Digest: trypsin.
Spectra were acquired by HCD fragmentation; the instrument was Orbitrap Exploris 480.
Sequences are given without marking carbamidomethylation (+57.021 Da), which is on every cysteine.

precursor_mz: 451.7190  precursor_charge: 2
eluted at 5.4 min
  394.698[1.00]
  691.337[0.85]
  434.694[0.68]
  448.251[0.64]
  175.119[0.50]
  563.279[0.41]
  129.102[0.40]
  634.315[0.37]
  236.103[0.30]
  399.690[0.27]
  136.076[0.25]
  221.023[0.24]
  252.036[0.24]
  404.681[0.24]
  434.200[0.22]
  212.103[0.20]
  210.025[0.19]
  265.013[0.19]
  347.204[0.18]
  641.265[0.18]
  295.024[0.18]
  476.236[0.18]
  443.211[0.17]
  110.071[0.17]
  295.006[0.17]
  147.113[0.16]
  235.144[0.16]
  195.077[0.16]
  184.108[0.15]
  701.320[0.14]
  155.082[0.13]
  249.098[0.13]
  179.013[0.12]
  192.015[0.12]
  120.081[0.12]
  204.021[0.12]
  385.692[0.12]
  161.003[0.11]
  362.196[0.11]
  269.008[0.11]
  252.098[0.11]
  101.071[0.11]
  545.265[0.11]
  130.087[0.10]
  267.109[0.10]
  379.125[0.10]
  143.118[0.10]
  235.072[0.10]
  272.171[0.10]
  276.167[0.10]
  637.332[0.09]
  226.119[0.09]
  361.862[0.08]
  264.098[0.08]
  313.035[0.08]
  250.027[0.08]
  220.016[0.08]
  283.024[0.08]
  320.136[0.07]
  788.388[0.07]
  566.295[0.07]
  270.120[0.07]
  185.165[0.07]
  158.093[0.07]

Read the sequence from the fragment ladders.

With a charge of 2+, the precursor at m/z 451.7190 amounts to 901.423 Da as a neutral molecule.

y series, C-terminal residue first, counted from water plus a proton (19.018):
y1 175.119: +156.101 = R
y2 276.167: +101.048 = T
y3 347.204: +71.037 = A
y4 448.251: +101.047 = T
y5 563.279: +115.028 = D
y6 634.315: +71.036 = A
y7 691.337: +57.022 = G
y8 788.388: +97.051 = P
MH+ exceeds the last y ion by 114.04, corresponding to N

matched_peptide = NPGADTATR; calculated_mass = 901.425 Da.

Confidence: very high
Peaks accounted for:
175.119 → y1+
276.167 → y2+
347.204 → y3+
448.251 → y4+
563.279 → y5+
634.315 → y6+
691.337 → y7+
788.388 → y8+
394.698 → y8++
212.103 → b2+
158.093 → y1-NH3+
545.265 → y5-H2O+
385.692 → y8-H2O++
195.077 → b2-NH3+
252.098 → b3-NH3+
184.108 → a2+
443.211 → parent-NH3++
155.082 → int(PG)
226.119 → int(PGA)